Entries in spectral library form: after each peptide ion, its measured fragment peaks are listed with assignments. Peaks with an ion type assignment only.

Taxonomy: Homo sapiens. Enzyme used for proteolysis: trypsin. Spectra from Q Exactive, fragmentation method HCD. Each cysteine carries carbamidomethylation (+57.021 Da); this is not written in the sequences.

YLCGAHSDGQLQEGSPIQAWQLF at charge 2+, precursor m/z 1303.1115
x: 1603.678, i: 999, ann: b15+
x: 1202.521, i: 861, ann: b11+
x: 1330.582, i: 756, ann: b12+
x: 339.201, i: 742, ann: int. PIQ
x: 1089.428, i: 699, ann: b10+
x: 1585.664, i: 664, ann: b15-H2O+
x: 1459.595, i: 628, ann: b13+
x: 386.180, i: 525, ann: int. QAW
x: 1813.844, i: 519, ann: b17+
x: 904.353, i: 513, ann: b8+
x: 702.300, i: 490, ann: b6+
x: 789.329, i: 386, ann: b7+
x: 410.238, i: 376, ann: int. PIQA
x: 2012.895, i: 331, ann: b19+
x: 674.307, i: 327, ann: a6+
x: 1516.638, i: 327, ann: b14+
x: 389.216, i: 298, ann: y3-H2O+
x: 596.315, i: 293, ann: int. PIQAW
x: 724.375, i: 271, ann: int. PIQAWQ
x: 1941.871, i: 250, ann: b18+
x: 1002.527, i: 225, ann: y8+
x: 1575.671, i: 207, ann: a15+
x: 499.266, i: 203, ann: int. IQAW
x: 428.226, i: 202, ann: int. WQL
Estimated confidence: 99%

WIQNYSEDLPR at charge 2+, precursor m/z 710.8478
x: 272.172, i: 999, ann: y2+
x: 1121.522, i: 937, ann: y9+
x: 255.147, i: 876, ann: y2-NH3+
x: 136.075, i: 752, ann: immonium Y
x: 385.253, i: 727, ann: y3+
x: 159.091, i: 704, ann: immonium W
x: 993.461, i: 588, ann: y8+
x: 175.118, i: 539, ann: y1+
x: 716.354, i: 505, ann: y6+
x: 879.417, i: 393, ann: y7+
x: 1104.491, i: 356, ann: y9-NH3+
x: 300.169, i: 243, ann: b2+
x: 500.280, i: 241, ann: y4+
x: 102.055, i: 227, ann: immonium E
x: 921.415, i: 225, ann: b7+
x: 552.256, i: 221, ann: y9-H2O++
Estimated confidence: 99%

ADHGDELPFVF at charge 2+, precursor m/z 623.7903
x: 738.303, i: 999, ann: b7+
x: 86.097, i: 763, ann: immonium L/I
x: 120.081, i: 714, ann: immonium F
x: 982.424, i: 323, ann: b9+
x: 166.086, i: 313, ann: y1+
x: 245.128, i: 236, ann: int. PF
x: 217.133, i: 231, ann: int. PF-CO
x: 418.179, i: 208, ann: b8++
x: 183.149, i: 201, ann: int. LP-CO
x: 265.154, i: 175, ann: y2+
x: 496.178, i: 159, ann: b5+
x: 102.055, i: 152, ann: immonium E
x: 710.310, i: 150, ann: a7+
x: 110.071, i: 130, ann: immonium H
x: 720.291, i: 122, ann: b7-H2O+
x: 324.129, i: 87, ann: b3+
x: 211.143, i: 85, ann: int. LP
x: 215.138, i: 80, ann: int. EL-CO
x: 607.210, i: 75, ann: b6-H2O+
x: 243.133, i: 66, ann: int. EL
Estimated confidence: 99%